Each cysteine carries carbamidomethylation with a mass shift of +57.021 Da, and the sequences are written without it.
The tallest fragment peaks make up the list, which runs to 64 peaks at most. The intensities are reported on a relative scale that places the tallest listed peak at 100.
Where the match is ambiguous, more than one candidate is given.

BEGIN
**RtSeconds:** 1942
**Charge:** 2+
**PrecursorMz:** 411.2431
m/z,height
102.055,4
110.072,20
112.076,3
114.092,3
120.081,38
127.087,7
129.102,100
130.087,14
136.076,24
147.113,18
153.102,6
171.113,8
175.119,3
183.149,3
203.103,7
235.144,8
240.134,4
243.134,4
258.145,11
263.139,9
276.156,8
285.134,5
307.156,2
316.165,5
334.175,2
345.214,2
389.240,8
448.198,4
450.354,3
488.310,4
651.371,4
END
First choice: LGYVLEK (confidence 99%)
Share of listed intensity explained: 63%; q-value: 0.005; Protein: Titin (TTN, A0A5F5PKC5); Order not fixed by the main ion series: L1-G2
Matched peaks: 102.055 -> immonium E; 129.102 -> y1-H2O; 130.087 -> y1-NH3; 136.076 -> immonium Y; 147.113 -> y1; 153.102 -> b2-H2O; 171.113 -> b2; 258.145 -> y2-H2O; 276.156 -> y2; 316.165 -> b3-H2O; 334.175 -> b3; 389.240 -> y3; 488.310 -> y4; 651.371 -> y5

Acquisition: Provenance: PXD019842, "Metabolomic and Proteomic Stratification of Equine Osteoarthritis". Organism of origin: Equus caballus. Sample conditions: material: synovial fluid; extract: ProteoMiner depleted. Protease: trypsin. Which instrument? Q Exactive.